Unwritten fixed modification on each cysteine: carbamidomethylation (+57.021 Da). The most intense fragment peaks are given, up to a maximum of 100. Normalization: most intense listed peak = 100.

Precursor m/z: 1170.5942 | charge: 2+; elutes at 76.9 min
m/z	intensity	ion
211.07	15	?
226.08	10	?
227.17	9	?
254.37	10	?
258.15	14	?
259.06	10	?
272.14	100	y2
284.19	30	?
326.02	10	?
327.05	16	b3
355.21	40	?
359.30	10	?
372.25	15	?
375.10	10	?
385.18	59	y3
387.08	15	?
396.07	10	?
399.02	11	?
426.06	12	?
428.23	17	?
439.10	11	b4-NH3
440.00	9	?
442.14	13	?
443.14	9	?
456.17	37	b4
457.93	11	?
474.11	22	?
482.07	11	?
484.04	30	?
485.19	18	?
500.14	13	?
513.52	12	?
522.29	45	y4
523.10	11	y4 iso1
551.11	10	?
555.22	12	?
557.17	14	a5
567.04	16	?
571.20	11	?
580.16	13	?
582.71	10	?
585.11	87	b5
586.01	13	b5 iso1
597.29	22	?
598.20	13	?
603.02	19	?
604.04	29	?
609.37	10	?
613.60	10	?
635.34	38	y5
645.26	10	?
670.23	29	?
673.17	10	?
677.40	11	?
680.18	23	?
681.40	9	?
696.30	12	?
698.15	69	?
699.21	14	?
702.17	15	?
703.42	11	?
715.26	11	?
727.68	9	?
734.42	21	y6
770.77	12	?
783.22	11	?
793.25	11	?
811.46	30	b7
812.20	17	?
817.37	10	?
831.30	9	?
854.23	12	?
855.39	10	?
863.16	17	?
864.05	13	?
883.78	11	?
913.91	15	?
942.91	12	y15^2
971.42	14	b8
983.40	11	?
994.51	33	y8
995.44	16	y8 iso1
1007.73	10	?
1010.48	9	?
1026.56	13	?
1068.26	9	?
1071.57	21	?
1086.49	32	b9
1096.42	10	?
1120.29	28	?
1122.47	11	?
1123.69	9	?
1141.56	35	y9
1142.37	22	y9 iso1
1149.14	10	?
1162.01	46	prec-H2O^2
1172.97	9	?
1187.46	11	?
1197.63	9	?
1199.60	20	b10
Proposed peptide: TPQEEILCDLFMEVLHLPR (99%)
PTMs: only the fixed ones
Precursor error: +3.6 ppm
Intensity explained: 39%
Cleavages seen: 13 of 18
From protein: Dimodular nonribosomal peptide synthase (dhbF, P45745)
Species: Bacillus subtilis
Observed mass: 2339.174 Da

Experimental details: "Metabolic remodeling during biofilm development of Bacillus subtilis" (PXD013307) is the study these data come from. Sample: Bacillus subtilis subsp. subtilis NCIB 3610 = ATCC 6051 = DSM 10. Conditions of this sample: strain: NCIB 3610; material: pellicle biofilm cells; time: 28 h. Proteins were proteolysed with trypsin. Fragmentation = HCD. Fragment m/z values are accurate only to about 0.5.